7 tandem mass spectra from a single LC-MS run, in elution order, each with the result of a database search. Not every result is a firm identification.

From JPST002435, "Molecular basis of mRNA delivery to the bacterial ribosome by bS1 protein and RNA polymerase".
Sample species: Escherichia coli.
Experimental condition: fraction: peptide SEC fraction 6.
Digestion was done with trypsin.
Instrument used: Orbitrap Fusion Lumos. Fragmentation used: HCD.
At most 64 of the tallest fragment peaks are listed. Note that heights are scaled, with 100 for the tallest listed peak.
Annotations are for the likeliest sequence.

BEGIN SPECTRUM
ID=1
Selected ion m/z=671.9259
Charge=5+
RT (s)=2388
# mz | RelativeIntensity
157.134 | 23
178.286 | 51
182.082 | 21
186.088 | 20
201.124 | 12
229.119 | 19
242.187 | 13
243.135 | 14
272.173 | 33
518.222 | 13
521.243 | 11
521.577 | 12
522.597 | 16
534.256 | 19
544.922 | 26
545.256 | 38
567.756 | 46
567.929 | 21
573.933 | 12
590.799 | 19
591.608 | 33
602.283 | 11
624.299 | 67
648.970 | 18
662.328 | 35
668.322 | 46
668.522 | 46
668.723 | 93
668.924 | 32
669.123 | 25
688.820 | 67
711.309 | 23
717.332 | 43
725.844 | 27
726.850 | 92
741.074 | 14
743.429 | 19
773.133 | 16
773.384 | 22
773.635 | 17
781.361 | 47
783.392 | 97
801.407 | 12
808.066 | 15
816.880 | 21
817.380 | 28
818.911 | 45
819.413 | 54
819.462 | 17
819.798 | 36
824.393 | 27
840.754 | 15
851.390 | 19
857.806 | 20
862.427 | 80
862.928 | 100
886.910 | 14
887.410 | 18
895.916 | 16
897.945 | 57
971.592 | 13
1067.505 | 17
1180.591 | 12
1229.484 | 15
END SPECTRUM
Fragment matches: 186.088 = int. GQ | 201.124 = int. EV-28 | 229.119 = int. EV | 242.187 = int. LK | 243.135 = int. IE | 518.222 = b10^2 | 521.243 = b15^3 | 521.577 = b15^3 M+1 | 522.597 = y12^3 | 534.256 = y8^2 | 544.922 = b16^3 | 545.256 = b16^3 M+1 | 567.756 = b11^2 | 573.933 = b17^3 | 590.799 = y9^2 | 624.299 = b12^2 | 662.328 = y10^2 | 668.322 = prec-18^5 | 668.522 = prec-17^5 | 668.723 = prec-17^5 M+1 | 668.924 = prec-17^5 M+2 | 669.123 = prec-17^5 M+3 | 688.820 = b13^2 | 717.332 = b14^2 | 726.850 = y11^2 | 781.361 = b15^2 | 783.392 = y12^2 | 816.880 = b16^2 | 817.380 = b16^2 M+1 | 818.911 = y13^2 | 819.413 = y13^2 M+1 | 851.390 = b17-18^2 | 862.427 = y14^2 | 862.928 = y14^2 M+1 | 886.910 = b18-18^2 | 887.410 = b18-18^2 M+1 | 895.916 = b18^2 | 897.945 = y15^2 | 1067.505 = y8 | 1180.591 = y9
Ranking:
#1 HMTADAAAHEVIEGQASALEE(+14.02)LDDEYLKER: 0.35
#2 HMTADAAAHEVIEGQASALE(+14.02)ELDDEYLKER: 0.05
#3 other: 0.60

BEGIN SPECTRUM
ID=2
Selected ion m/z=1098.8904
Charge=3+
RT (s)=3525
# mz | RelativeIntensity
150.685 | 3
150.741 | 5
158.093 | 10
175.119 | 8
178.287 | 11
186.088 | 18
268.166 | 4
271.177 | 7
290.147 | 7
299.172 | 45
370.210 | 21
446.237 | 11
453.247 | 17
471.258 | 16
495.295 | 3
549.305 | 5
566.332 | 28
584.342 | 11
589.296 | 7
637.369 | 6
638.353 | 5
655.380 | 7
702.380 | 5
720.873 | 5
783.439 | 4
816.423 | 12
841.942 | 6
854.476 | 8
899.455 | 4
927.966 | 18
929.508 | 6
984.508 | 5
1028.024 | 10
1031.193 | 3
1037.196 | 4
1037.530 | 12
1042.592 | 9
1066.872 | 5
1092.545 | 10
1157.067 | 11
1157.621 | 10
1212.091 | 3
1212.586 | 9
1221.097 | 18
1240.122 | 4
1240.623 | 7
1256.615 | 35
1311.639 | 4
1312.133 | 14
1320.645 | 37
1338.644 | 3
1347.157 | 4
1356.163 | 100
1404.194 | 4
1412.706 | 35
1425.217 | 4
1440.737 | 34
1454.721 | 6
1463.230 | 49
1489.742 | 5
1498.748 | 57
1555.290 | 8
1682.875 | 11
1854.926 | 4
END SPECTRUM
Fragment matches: 158.093 = a2 | 175.119 = y1 | 186.088 = b2 | 271.177 = a3 | 290.147 = y2 | 299.172 = b3 | 370.210 = b4 | 446.237 = y4 | 453.247 = b5-18 | 471.258 = b5 | 566.332 = b6-18 | 584.342 = b6 | 589.296 = y5 | 637.369 = b7-18 | 638.353 = b7-17 | 655.380 = b7 | 702.380 = y6 | 720.873 = y13^2 | 783.439 = b8 | 816.423 = y7 | 841.942 = y15^2 | 854.476 = b9 | 899.455 = y16^2 | 927.966 = b18^2 | 929.508 = y8 | 984.508 = y18^2 | 1028.024 = y19^2 | 1037.196 = y29^3 | 1037.530 = y29^3 M+1 | 1042.592 = y9 | 1092.545 = y20^2 | 1157.067 = y21^2 | 1157.621 = y10 | 1212.091 = y22-18^2 | 1212.586 = y22-17^2 | 1221.097 = y22^2 | 1240.122 = b24^2 | 1240.623 = b12 | 1256.615 = y23^2 | 1311.639 = y24-18^2 | 1312.133 = y24-17^2 | 1320.645 = y24^2 | 1347.157 = y25-18^2 | 1356.163 = y25^2 | 1404.194 = y26-17^2 | 1412.706 = y26^2 | 1425.217 = b27^2 | 1440.737 = b14 | 1454.721 = y27-17^2 | 1463.230 = y27^2 | 1489.742 = y28-18^2 | 1498.748 = y28^2 | 1555.290 = y29^2 | 1682.875 = y15 | 1854.926 = b18
Ranking:
#1 NALATIAQAQEESLGDNKPADDLLNLE(+14.02)GVDR: 0.90
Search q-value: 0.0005

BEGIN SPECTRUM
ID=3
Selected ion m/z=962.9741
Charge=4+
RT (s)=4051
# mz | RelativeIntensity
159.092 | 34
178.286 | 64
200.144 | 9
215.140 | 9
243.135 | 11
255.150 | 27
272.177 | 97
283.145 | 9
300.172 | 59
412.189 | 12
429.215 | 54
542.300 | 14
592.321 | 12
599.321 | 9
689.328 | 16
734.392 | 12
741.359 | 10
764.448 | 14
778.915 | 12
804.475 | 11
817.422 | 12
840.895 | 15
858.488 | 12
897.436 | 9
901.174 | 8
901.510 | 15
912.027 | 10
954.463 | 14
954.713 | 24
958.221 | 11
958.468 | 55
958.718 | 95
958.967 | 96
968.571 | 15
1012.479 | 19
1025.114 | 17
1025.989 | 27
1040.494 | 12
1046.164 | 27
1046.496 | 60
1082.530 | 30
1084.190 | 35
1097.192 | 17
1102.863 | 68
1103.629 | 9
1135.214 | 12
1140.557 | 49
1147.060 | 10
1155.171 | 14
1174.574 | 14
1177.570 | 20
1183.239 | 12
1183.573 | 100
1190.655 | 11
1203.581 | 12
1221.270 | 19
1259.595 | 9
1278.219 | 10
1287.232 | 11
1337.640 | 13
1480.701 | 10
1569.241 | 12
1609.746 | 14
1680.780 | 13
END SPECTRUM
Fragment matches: none
Ranking: unknown

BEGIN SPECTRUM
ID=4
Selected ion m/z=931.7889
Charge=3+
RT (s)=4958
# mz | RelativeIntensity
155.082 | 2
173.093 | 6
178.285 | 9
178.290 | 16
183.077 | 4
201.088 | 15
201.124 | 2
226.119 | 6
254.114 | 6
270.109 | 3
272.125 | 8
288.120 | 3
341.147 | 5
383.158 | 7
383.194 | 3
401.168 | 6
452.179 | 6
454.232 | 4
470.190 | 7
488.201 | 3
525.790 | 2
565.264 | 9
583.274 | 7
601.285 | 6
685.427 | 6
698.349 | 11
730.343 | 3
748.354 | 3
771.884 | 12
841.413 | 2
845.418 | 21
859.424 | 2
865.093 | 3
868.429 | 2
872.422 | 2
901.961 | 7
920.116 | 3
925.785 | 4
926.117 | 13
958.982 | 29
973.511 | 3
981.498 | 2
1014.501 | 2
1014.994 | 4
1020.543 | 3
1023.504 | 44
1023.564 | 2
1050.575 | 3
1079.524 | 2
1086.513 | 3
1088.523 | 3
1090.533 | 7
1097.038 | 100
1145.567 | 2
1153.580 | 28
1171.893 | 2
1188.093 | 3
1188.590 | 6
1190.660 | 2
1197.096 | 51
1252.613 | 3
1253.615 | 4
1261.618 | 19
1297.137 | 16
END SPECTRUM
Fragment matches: none
Ranking: no reliable match

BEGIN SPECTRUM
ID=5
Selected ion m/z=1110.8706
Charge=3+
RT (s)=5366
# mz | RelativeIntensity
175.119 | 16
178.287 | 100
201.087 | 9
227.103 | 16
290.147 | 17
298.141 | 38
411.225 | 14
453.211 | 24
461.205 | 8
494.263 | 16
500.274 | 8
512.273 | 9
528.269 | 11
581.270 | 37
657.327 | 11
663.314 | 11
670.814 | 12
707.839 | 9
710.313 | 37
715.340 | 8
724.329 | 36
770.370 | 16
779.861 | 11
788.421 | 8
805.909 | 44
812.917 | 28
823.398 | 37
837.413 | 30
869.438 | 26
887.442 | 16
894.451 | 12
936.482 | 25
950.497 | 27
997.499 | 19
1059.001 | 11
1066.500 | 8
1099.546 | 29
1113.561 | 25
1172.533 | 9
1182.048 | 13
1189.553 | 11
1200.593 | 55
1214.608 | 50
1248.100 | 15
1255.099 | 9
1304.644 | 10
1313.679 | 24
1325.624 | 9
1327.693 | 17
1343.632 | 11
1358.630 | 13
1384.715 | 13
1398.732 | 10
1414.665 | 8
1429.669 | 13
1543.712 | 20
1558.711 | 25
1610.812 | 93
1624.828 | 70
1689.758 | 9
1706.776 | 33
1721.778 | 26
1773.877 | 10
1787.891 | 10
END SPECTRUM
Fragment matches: 175.119 = y1 | 201.087 = int. AE | 290.147 = y2 | 453.211 = y3 | 461.205 = int. AEYP | 500.274 = a5 | 528.269 = b5 | 581.270 = y4 | 710.313 = y5 | 770.370 = b7 | 812.917 = y13^2 | 823.398 = y6 | 869.438 = b8 | 894.451 = y14^2 | 936.482 = y7 | 997.499 = b9 | 1099.546 = y8 | 1200.593 = y9 | 1313.679 = y10 | 1325.624 = b12-18 | 1343.632 = b12 | 1384.715 = y11 | 1414.665 = b13 | 1543.712 = b14 | 1624.828 = y13 | 1689.758 = b15-17 | 1706.776 = b15 | 1787.891 = y14
Ranking:
#1 IEDGINQVQC(+57.02)SVAEYPE(+14.02)AITYLLEQYDR: 0.60
#2 IEDGINQVQC(+57.02)SVAEYPEAITYLLE(+14.02)QYDR: 0.15
#3 other: 0.25

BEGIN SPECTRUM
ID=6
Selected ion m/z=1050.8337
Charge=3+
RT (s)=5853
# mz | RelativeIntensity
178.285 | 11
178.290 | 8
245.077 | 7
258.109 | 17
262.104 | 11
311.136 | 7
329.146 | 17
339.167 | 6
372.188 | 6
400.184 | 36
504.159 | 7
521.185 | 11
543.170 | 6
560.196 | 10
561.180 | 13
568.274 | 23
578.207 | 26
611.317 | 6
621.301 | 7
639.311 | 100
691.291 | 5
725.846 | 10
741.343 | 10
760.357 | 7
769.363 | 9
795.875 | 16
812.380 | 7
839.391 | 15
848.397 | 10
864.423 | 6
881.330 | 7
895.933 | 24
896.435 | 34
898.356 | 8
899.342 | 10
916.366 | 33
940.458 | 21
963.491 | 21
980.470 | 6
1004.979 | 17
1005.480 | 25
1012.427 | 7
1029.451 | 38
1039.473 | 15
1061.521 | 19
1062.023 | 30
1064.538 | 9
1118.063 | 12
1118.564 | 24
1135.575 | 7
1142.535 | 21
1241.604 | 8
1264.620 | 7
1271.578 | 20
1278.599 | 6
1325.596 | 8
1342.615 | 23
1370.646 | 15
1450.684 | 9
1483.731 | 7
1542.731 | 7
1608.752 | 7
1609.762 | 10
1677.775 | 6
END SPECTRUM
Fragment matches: 245.077 = y2-17 | 258.109 = int. AGE | 262.104 = y2 | 311.136 = b4-18 | 329.146 = b4 | 339.167 = int. LN(-17.03)AG | 372.188 = a5 | 400.184 = b5 | 504.159 = y5-17 | 521.185 = y5 | 560.196 = y6-18 | 561.180 = y6-17 | 568.274 = b7 | 578.207 = y6 | 611.317 = a8 | 621.301 = b8-18 | 639.311 = b8 | 691.291 = y7 | 864.423 = b10 | 898.356 = y10-18 | 899.342 = y10-17 | 916.366 = y10 | 963.491 = b11 | 1012.427 = y11-17 | 1029.451 = y11 | 1064.538 = b12 | 1135.575 = b13 | 1142.535 = y12 | 1264.620 = b14 | 1271.578 = y13 | 1325.596 = y14-17 | 1342.615 = y14 | 1450.684 = b16 | 1542.731 = y16 | 1608.752 = b18 | 1609.762 = b18 M+1 | 1677.775 = b19-18
Ranking:
#1 AAGEAPAAPQVTAEDASASLAELLN(-17.03)AGLGGSDNE: 0.70
#2 other: 0.30

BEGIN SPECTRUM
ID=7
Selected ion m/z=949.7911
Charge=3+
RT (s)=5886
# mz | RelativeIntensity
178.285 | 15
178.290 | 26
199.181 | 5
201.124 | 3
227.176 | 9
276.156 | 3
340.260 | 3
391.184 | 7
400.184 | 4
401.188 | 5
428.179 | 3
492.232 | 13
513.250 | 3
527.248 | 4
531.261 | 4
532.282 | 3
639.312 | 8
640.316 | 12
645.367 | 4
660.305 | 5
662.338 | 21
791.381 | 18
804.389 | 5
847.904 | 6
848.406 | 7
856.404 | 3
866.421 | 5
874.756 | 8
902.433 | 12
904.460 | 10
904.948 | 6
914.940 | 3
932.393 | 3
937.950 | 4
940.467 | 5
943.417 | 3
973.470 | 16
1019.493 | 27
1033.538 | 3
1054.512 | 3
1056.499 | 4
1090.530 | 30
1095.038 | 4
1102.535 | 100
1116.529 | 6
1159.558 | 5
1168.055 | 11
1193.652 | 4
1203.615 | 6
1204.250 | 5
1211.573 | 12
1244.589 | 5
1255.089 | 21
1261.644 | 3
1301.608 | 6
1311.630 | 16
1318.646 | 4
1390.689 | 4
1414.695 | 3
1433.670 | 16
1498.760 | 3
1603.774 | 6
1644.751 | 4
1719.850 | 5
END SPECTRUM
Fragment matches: none
Ranking: not identified